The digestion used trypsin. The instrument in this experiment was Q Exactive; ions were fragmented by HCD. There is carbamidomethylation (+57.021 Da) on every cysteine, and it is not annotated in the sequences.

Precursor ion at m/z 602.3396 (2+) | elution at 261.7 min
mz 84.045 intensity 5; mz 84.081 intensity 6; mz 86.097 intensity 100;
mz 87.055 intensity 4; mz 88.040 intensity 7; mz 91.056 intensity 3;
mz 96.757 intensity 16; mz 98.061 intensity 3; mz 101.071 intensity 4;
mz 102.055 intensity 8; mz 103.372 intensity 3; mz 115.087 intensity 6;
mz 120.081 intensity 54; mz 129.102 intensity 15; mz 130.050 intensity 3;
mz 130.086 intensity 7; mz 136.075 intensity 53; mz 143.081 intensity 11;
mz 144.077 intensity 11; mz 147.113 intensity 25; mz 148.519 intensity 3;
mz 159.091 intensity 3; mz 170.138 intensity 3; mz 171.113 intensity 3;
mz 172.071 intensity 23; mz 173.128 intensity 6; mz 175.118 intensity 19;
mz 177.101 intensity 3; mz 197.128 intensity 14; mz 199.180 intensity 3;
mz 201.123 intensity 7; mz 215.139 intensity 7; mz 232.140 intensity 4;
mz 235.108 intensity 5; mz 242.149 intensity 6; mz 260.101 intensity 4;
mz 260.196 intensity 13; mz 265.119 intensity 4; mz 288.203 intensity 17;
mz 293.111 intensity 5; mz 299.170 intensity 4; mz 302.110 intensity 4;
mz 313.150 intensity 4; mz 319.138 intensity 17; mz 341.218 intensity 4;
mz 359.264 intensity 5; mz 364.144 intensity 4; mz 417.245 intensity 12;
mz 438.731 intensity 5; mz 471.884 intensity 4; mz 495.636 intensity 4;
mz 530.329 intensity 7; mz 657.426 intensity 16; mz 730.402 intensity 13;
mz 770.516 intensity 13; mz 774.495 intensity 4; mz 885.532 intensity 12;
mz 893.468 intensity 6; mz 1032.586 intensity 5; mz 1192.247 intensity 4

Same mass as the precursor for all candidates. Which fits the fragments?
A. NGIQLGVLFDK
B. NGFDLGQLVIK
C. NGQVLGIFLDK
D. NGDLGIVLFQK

B, namely NGFDLGQLVIK. Matched b and y ions per candidate: 2 for A, 8 for B, 2 for C and 2 for D.

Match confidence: 0.99
Fragment ions: 84.045 (immonium Q-NH3), 84.081 (immonium K-NH3), 86.097 (immonium L/I), 87.055 (a1), 88.040 (immonium D), 101.071 (immonium Q), 120.081 (immonium F), 129.102 (y1-H2O), 130.086 (y1-NH3), 144.077 (a2), 147.113 (y1), 171.113 (internal LG), 172.071 (b2), 242.149 (internal QL), 260.196 (y2), 299.170 (internal LGQ), 302.110 (b3-NH3), 319.138 (b3), 341.218 (internal QLV), 359.264 (y3), 657.426 (y6), 770.516 (y7), 885.532 (y8)